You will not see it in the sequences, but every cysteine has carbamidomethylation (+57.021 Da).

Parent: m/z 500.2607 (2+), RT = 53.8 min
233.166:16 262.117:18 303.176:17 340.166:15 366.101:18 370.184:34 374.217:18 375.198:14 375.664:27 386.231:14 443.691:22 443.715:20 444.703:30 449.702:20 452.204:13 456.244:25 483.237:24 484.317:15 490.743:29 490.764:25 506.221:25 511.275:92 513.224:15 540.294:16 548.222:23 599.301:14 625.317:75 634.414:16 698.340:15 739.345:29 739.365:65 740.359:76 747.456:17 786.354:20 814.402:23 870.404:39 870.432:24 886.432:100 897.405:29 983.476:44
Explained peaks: 233.166 is a2, 303.176 is y2, 340.166 is b6-H2O^2, 370.184 is y6^2, 374.217 is y3, 375.198 is b3, 443.715 is y7^2, 511.275 is y4, 513.224 is internal FNNH, 625.317 is y5, 739.365 is y6, 886.432 is y7
Best match: IFNNHAQR [confident]
PTMs: none
Molecular formula: C43H66N16O12
Calculated mass: 998.5046 Da
Mass error: +2.2 ppm
Matched intensity: 41%
Bonds covered: 6 of 7
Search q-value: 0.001
From protein: TonB-linked outer membrane protein, SusC/RagA family (SAMN05444388_101374, A0A1M5GE35)
Organism: Flavobacterium johnsoniae
Measured neutral mass: 998.507 Da
Termini: one end was not made by the enzyme

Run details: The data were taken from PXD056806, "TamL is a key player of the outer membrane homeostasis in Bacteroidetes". Sample organism: Flavobacterium johnsoniae. Sample conditions: medium: CYE medium. Peptides were generated by digestion with trypsin. The experiment used timsTOF Pro as its mass spectrometer.